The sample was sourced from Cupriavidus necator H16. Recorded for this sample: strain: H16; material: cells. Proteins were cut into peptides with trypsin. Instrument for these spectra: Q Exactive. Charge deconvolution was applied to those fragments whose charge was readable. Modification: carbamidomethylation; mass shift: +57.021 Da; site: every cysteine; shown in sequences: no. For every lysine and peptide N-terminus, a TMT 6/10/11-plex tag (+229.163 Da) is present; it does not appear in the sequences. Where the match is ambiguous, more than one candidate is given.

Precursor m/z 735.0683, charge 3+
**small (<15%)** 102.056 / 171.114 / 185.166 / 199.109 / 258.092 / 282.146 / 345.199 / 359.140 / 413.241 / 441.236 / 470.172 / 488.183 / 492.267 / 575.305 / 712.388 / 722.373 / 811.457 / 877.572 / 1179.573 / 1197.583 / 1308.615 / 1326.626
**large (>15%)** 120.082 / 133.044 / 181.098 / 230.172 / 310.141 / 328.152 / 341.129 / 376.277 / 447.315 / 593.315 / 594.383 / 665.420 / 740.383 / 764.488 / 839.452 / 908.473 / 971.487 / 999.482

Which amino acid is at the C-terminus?
K, lysine.

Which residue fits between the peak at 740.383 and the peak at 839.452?
The gap amounts to 99.069; the matching residue is valine (V) at residue mass 99.068.

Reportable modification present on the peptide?
No, there is none to report.

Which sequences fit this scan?
DFTFVCPTEIVAFAK 99%

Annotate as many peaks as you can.
  102.056 Imm-E
  120.082 Imm-F
  133.044 Imm-C(cam)
  171.114 int VA
  181.098 int PT-H2O
  199.109 int PT
  230.172 intact tag
  258.092 int CP
  310.141 int PTE-H2O
  328.152 int PTE
  341.129 int CPT-H2O
  345.199 b1
  359.140 int CPT
  376.277 y1
  413.241 int EIVA
  441.236 int PTEI
  447.315 y2
  488.183 int CPTE
  492.267 b2
  575.305 b3-H2O
  593.315 b3
  594.383 y3
  665.420 y4
  712.388 a4
  722.373 b4-H2O
  740.383 b4
  764.488 y5
  811.457 a5
  839.452 b5
  877.572 y6
  971.487 a6
  999.482 b6
  1179.573 b8-H2O
  1197.583 b8
  1308.615 b9-H2O
  1326.626 b9

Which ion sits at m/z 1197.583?
The peak at m/z 1197.583 is b8: the first 8 residues (DFTFVCPT), charge 1+.

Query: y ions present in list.
y1, y2, y3, y4, y5 and y6.

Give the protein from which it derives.
Alkyl hydroperoxide reductase C (H16_A1460, Q0KBM6), residues 52 to 66.